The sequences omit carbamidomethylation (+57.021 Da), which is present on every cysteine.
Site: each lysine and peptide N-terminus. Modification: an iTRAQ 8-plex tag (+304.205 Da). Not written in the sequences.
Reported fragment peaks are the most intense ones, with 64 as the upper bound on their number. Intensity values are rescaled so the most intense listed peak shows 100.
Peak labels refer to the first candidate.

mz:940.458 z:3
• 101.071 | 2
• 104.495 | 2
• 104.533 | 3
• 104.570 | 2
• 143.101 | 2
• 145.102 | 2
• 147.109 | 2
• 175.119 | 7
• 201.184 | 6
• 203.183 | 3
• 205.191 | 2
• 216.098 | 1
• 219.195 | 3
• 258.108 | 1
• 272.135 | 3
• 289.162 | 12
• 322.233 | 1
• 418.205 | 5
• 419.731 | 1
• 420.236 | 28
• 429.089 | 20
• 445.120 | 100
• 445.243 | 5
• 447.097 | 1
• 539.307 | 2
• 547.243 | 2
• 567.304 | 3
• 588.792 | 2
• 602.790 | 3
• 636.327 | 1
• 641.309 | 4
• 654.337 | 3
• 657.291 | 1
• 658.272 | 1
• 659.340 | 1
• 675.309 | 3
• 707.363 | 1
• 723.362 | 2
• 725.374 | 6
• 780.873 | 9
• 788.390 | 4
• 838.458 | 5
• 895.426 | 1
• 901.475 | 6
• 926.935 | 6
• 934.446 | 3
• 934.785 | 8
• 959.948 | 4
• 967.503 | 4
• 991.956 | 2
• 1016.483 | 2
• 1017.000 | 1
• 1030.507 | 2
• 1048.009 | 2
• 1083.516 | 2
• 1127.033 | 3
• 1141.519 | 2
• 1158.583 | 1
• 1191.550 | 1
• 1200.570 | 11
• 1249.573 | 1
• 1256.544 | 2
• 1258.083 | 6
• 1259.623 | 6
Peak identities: 175.119 [y1]; 289.162 [y2]; 418.205 [y3]; 547.243 [y4]; 675.309 [y5]; 788.390 [y6]; 901.475 [y7]; 1030.507 [y8]; 1158.583 [y9]; 1259.623 [y10]; 926.935 [y15^2]; 1048.009 [y17^2]; 1083.516 [y18^2]; 1127.033 [y19^2]; 1200.570 [y20^2]; 420.236 [b1]; 567.304 [b2]; 654.337 [b3]; 725.374 [b4]; 838.458 [b5]; 967.503 [b6]; 272.135 [y2-NH3]; 657.291 [y5-H2O]; 658.272 [y5-NH3]; 1191.550 [y20-H2O^2]; 636.327 [b3-H2O]; 707.363 [b4-H2O]; 539.307 [a2]; 934.446 [precursor-H2O^3]; 934.785 [precursor-NH3^3]; 216.098 [SQ internal]; 258.108 [QE internal]; 101.071 [immonium Q]
Candidate peptides:
1. DFSALESQLQDTQELLQEENR, carrying a sodium ion in place of a proton (+21.982 Da) at an undetermined site - probable
Observed mass: 2818.352 Da

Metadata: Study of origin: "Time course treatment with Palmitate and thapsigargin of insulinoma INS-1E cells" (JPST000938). The sample originates from Rattus rattus. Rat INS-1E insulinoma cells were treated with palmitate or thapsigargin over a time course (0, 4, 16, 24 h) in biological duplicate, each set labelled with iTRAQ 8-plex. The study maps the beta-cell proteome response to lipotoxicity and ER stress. Conditions of this sample: material: INS-1E insulinoma cells; strain: INS-1E. Proteins were subjected to digestion with trypsin. Spectra were recorded on LTQ Orbitrap Velos using HCD fragmentation.